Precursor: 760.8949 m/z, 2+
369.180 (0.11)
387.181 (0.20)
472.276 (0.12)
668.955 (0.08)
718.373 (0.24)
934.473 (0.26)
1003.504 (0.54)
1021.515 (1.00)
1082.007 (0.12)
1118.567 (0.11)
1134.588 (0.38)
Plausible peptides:
1. IGSEISSLTLEESR [tentative]
What each peak is: 1021.515: y9, 1003.504: y9-H2O, 1134.588: y10, 934.473: y8, 387.181: b4, 369.180: b4-H2O

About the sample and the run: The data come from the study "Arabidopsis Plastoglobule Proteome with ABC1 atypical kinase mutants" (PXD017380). The sample was prepared from Arabidopsis thaliana. The sample: strain: Col-0; time: 2.5 weeks growth; medium: soil, 16 hour photoperiod. Proteins were cut into peptides with trypsin. Mass spectrometer: Q Exactive.